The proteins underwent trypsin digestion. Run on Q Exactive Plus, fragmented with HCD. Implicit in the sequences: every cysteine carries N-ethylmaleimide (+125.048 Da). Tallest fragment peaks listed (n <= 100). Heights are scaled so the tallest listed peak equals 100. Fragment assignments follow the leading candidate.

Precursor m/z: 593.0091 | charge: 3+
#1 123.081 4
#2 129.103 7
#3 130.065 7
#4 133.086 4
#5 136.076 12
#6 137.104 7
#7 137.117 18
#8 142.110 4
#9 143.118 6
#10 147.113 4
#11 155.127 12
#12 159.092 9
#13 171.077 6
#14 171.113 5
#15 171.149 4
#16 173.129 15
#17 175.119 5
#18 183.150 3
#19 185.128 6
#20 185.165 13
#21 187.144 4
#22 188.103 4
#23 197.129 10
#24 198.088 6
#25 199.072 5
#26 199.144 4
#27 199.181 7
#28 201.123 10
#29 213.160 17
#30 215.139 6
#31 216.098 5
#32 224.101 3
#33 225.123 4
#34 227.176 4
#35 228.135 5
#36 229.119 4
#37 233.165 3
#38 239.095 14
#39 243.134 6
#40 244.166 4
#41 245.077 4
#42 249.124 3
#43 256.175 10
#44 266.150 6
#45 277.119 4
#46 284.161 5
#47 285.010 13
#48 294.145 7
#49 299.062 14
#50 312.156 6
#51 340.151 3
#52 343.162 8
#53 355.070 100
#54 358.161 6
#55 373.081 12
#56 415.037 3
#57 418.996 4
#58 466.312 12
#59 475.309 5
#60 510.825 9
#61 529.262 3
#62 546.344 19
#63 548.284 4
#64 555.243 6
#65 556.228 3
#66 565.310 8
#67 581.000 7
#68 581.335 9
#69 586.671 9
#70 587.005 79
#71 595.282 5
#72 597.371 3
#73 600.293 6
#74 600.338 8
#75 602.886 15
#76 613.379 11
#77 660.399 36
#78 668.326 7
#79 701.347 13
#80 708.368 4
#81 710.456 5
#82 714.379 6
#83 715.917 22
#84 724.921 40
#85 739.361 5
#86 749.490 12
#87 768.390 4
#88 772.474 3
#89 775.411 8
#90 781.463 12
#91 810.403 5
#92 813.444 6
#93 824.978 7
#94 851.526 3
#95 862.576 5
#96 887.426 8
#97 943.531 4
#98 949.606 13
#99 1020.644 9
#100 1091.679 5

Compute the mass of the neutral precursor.
1776.005 Da, the result of (m/z minus 1.00728) times 3.

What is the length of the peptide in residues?
Its length is 16 residues.

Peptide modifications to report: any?
Yes, namely a heavy SILAC label on K11 and a heavy SILAC label on K16.

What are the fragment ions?
155.127 [y1] | 256.175 [y2] | 466.312 [y4] | 613.379 [y5] | 749.490 [y6] | 862.576 [y7] | 949.606 [y8] | 475.309 [y8 2+] | 1020.644 [y9] | 510.825 [y9 2+] | 1091.679 [y10] | 546.344 [y10 2+] | 602.886 [y11 2+] | 660.399 [y12 2+] | 724.921 [y13 2+] | 781.463 [y14 2+] | 824.978 [y15 2+] | 216.098 [b2] | 137.117 [y1-H2O] | 715.917 [y13-H2O 2+] | 198.088 [b2-H2O] | 199.072 [b2-NH3] | 312.156 [b3-NH3] | 555.243 [b5-H2O] | 556.228 [b5-NH3] | 668.326 [b6-H2O] | 739.361 [b7-H2O] | 810.403 [b8-H2O] | 188.103 [a2] | 587.005 [precursor-H2O 3+] | 173.129 [SI-CO internal] | 185.128 [LA internal] | 187.144 [LT-CO internal] | 197.129 [LT-H2O internal] | 201.123 [SI internal] | 215.139 [LT internal] | 225.123 [IE-H2O internal] | 229.119 [DL internal] | 243.134 [IE internal] | 245.077 [ED internal] | 340.151 [IED-H2O internal] | 358.161 [IED internal]

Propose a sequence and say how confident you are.
QSIEDLAASLK(+8)FPLTK(+8) (very strong)

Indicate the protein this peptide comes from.
CAAX prenyl protease (ste24a, Q7K172), residues 227 to 242.

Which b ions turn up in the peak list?
b2.